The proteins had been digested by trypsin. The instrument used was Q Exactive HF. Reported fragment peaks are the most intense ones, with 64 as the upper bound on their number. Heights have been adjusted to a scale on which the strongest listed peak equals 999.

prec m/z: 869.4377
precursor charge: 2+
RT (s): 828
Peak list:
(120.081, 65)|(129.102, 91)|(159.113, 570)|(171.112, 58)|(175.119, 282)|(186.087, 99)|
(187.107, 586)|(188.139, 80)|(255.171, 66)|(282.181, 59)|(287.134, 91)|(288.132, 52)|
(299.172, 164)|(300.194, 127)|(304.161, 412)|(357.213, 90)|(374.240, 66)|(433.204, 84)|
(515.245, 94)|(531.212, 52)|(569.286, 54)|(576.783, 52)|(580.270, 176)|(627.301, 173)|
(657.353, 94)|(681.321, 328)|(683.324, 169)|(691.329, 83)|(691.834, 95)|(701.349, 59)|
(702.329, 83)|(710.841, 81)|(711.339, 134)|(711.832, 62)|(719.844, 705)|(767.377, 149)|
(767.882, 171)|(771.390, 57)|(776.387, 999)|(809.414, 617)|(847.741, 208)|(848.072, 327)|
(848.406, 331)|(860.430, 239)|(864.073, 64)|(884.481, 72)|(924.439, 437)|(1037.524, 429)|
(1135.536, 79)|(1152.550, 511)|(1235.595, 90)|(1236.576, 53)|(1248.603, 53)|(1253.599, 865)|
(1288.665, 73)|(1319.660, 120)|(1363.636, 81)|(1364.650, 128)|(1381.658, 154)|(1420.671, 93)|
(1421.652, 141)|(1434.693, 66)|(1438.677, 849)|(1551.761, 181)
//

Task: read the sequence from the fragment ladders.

The precursor appears at m/z 869.4377 with charge 2+; its neutral mass is 1736.861 Da.

With water plus a proton (19.018) as the starting point, the y ladder from the C-terminus reads:
y1 175.119: +156.101 = R
y2 304.161: +129.042 = E
y3 433.204: +129.043 = E
y4 580.270: +147.066 = F
y5 681.321: +101.051 = T
y6 809.414: +128.093 = K
y7 924.439: +115.025 = D
y8 1037.524: +113.085 = L/I
y9 1152.550: +115.026 = D
y10 1253.599: +101.049 = T
y11 1381.658: +128.059 = Q
y12 1438.677: +57.019 = G
y13 1551.761: +113.084 = L/I
Subtracting the last y ion from MH+: 186.11 = a mass that would fit S + V

b ladder (N-terminus first), start = proton (1.007):
b2 187.107: +186.100 = a mass that would fit S + V
b3 300.194: +113.087 = L/I
b4 357.213: +57.019 = G
b 701.349: +344.136 = an open gap

Reading, N- to C-terminus: [186.100 Da]LGQTDLDKTFEER (unresolved stretches are given as masses). Leu and Ile weigh the same, so both are written L.

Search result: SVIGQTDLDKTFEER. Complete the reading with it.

186.100: SV, 186.100 by calculation
Total: 1736.858 Da calculated, 1736.861 Da from the precursor.

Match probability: 99%
Identified fragments:
120.081 → Imm-F
159.113 → a2
171.112 → internal-IG
175.119 → y1
186.087 → internal-GQ
187.107 → b2
282.181 → b3-18
287.134 → y2-17
299.172 → internal-IGQ
300.194 → b3
304.161 → y2
357.213 → b4
433.204 → y3
576.783 → y9^2
580.270 → y4
627.301 → y10^2
681.321 → y5
691.329 → y11^2
691.834 → y11^2 M+1
701.349 → b7
710.841 → y12-18^2
711.339 → y12-18^2 M+1
719.844 → y12^2
767.377 → y13-18^2
767.882 → y13-18^2 M+1
776.387 → y13^2
809.414 → y6
860.430 → p-18^2
924.439 → y7
1037.524 → y8
1135.536 → y9-17
1152.550 → y9
1235.595 → y10-18
1236.576 → y10-17
1253.599 → y10
1363.636 → y11-18
1364.650 → y11-18 M+1
1381.658 → y11
1420.671 → y12-18
1421.652 → y12-17
1438.677 → y12
1551.761 → y13